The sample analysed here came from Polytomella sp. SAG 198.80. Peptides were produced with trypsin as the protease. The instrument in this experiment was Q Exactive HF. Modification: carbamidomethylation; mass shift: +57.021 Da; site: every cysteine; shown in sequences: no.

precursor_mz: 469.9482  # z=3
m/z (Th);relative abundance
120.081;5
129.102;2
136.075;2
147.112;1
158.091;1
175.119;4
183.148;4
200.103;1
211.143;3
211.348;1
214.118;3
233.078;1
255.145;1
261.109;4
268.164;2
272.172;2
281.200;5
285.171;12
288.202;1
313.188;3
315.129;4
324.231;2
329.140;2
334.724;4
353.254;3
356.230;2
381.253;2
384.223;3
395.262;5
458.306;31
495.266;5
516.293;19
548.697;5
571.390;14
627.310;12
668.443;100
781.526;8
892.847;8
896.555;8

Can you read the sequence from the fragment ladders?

From precursor m/z 469.9482 and charge 3+, the neutral mass comes to 1406.823 Da.

y ions, from the C-terminus, starting at water plus a proton (19.018):
y1 175.119: +156.101 = R
y2 288.202: +113.083 = L/I
y4 458.306: +170.104 = possibly A + V, or G + L/I (order not shown)
y5 571.390: +113.084 = L/I
y6 668.443: +97.053 = P
y7 781.526: +113.083 = L/I
y8 896.555: +115.029 = D
Intact peptide (MH+) less the final y ion: 511.28 = residues not identified by this step

For the b series, read from the N-terminus and start from a proton (1.007):
b 214.118: +213.111 = possibly G + R, or N + V (order not shown)
b 313.188: +99.070 = V
b 384.223: +71.035 = A
b 627.310: +243.087 = possibly D + Q, or E + N, or G + W (order not shown)

From b 384.223, y 896.555 and the neutral mass: 128.06 = Q

What the steps support is (213.111 Da)VAQDLPL(170.104 Da)LR; they leave the rest open. Leu and Ile weigh the same, so both are written L.

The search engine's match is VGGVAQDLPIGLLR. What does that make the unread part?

- VGG: calculated 213.111, observed 213.111
- GL: calculated 170.106, observed 170.104
Whole peptide: calculated 1406.825 Da, measured 1406.823.

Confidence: 99%
Annotated peaks: y6 (668.44); y4 (458.31); y5 (571.39); b7 (627.31); y8 (896.56); y7 (781.53); internal LP-CO (183.15); y1 (175.12); y6++ (334.72); internal AQD (315.13); b3 (214.12); b5 (384.22); b4 (313.19); internal LP (211.14); internal PIG (268.16); a5 (356.23); a2 (129.10); internal AQ (200.10); y2 (288.20); y1-NH3 (158.09)